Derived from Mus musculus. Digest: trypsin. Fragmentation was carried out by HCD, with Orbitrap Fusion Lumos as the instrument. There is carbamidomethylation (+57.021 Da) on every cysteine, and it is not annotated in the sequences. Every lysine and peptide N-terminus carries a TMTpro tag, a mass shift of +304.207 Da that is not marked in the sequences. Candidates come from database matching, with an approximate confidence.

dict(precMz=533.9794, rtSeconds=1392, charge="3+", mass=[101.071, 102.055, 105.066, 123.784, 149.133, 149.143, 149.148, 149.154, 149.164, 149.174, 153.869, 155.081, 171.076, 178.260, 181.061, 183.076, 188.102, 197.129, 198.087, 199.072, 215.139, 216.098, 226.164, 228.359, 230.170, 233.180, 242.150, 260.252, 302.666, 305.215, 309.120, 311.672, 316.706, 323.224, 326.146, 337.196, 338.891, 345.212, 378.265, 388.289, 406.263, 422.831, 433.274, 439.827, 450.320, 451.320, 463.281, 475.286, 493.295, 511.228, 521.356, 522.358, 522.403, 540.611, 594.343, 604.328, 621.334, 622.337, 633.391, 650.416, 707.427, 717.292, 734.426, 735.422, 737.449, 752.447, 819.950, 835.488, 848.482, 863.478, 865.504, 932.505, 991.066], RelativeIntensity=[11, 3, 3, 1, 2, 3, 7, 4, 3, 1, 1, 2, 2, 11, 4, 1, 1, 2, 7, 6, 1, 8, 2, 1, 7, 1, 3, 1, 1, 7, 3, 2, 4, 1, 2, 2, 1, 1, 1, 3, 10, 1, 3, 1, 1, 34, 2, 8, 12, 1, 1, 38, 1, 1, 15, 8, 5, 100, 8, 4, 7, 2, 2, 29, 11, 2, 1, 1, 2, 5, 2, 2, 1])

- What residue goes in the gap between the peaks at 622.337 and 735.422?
  Taking the difference yields 113.085, in agreement with leucine or isoleucine (L/I), residue mass 113.084.

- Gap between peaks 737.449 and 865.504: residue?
  The match is glutamine (Q): gap 128.055, residue mass 128.059.

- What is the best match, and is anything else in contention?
  TSEIQSQAK
Confidence in the match: 99%
Other contenders: none in contention

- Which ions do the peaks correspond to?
  101.071 is Q immonium, 102.055 is E immonium, 188.102 is int(QS-28), 198.087 is int(QS-18), 216.098 is int(QS), 226.164 is y1(2+), 242.150 is int(IQ), 305.215 is intact tag, 378.265 is a1, 406.263 is b1, 451.320 is y1, 475.286 is b2-18, 493.295 is b2, 522.358 is y2, 594.343 is a3, 604.328 is b3-18, 622.337 is b3, 633.391 is y3-17, 650.416 is y3, 707.427 is a4, 735.422 is b4, 737.449 is y4, 835.488 is a5, 848.482 is y5-17, 863.478 is b5, 865.504 is y5, 932.505 is b6-18

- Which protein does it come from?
  Apolipoprotein A-II (Apoa2, P09813), residues 54 to 62.

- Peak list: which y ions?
  y1, y2, y3, y4 and y5.